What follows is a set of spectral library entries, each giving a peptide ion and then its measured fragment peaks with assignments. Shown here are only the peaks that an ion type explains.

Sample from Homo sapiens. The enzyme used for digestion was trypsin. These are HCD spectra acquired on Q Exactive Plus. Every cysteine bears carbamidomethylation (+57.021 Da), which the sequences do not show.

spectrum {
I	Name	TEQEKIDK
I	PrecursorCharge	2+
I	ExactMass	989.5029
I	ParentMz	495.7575
129.103 : 1.00 = y1-H2O
130.087 : 0.24 = y1-NH3
147.113 : 0.29 = y1
203.103 : 0.67 = a2
231.098 : 0.26 = b2
240.098 : 0.08 = internal-EQ-H2O
258.108 : 0.10 = internal-EQ
262.140 : 0.24 = y2
372.201 : 0.09 = y6-NH3^2
375.225 : 0.16 = y3
436.228 : 0.09 = y7-H2O^2
503.320 : 0.12 = y4
632.363 : 0.12 = y5
742.410 : 0.08 = y6-H2O
743.397 : 0.20 = y6-NH3
760.421 : 0.16 = y6
}
Confidence: 0.99